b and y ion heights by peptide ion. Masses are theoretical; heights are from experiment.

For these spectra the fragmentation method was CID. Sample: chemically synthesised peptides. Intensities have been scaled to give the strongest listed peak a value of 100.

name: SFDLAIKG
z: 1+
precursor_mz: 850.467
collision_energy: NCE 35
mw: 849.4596
peakList:
  - [317.218, 10, "y3"]
  - [350.135, 19, "b3"]
  - [388.255, 8, "y4"]
  - [463.219, 14, "b4"]
  - [501.340, 19, "y5"]
  - [534.256, 100, "b5"]
  - [616.366, 6, "y6"]
  - [647.340, 51, "b6"]
  - [775.435, 2, "b7"]

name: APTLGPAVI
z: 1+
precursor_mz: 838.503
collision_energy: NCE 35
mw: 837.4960
peakList:
  - [383.229, 2, "b4"]
  - [399.260, 12, "y4"]
  - [440.250, 6, "b5"]
  - [456.282, 12, "y5"]
  - [537.303, 4, "b6"]
  - [569.366, 14, "y6"]
  - [608.340, 16, "b7"]
  - [670.413, 6, "y7"]
  - [707.409, 100, "b8"]
  - [767.466, 3, "y8"]

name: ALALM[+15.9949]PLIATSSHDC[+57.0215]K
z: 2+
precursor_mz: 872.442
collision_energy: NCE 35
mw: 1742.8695
peakList:
  - [256.166, 1, "b3"]
  - [307.143, 5, "y2"]
  - [369.250, 1, "b4"]
  - [422.170, 3, "y3"]
  - [453.193, 1, "y8 2+"]
  - [516.285, 12, "b5"]
  - [559.229, 4, "y4"]
  - [613.338, 1, "b6"]
  - [614.803, 7, "y11 2+"]
  - [646.261, 4, "y5"]
  - [688.321, 13, "y12 2+"]
  - [719.374, 4, "b14 2+"]
  - [726.422, 8, "b7"]
  - [733.293, 9, "y6"]
  - [744.863, 7, "y13 2+"]
  - [780.381, 16, "y14 2+"]
  - [799.389, 4, "b15 2+"]
  - [834.341, 15, "y7"]
  - [839.506, 22, "b8"]
  - [905.378, 30, "y8"]
  - [910.543, 3, "b9"]
  - [1011.591, 2, "b10"]
  - [1018.462, 9, "y9"]
  - [1131.546, 3, "y10"]
  - [1185.655, 2, "b12"]
  - [1228.599, 100, "y11"]
  - [1322.714, 3, "b13"]
  - [1375.634, 13, "y12"]
  - [1437.741, 12, "b14"]
  - [1597.771, 1, "b15"]

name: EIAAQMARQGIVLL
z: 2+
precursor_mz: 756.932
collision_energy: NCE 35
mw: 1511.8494
peakList:
  - [245.186, 1, "y2"]
  - [344.254, 2, "y3"]
  - [513.267, 1, "b5"]
  - [528.766, 9, "b10 2+"]
  - [585.308, 32, "b11 2+"]
  - [634.843, 100, "b12 2+"]
  - [642.419, 4, "y6"]
  - [691.385, 47, "b13 2+"]
  - [798.520, 2, "y7"]
  - [869.557, 1, "y8"]
  - [871.445, 3, "b8"]
  - [999.504, 2, "b9"]
  - [1000.597, 2, "y9"]
  - [1056.526, 4, "b10"]
  - [1169.609, 11, "b11"]
  - [1268.678, 7, "b12"]

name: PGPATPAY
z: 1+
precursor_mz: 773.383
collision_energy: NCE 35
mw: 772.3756
peakList:
  - [252.134, 22, "b3"]
  - [253.118, 2, "y2"]
  - [323.171, 20, "b4"]
  - [350.171, 26, "y3"]
  - [424.219, 100, "b5"]
  - [451.219, 22, "y4"]
  - [521.272, 3, "b6"]
  - [592.309, 32, "b7"]
  - [619.309, 51, "y6"]
  - [676.330, 11, "y7"]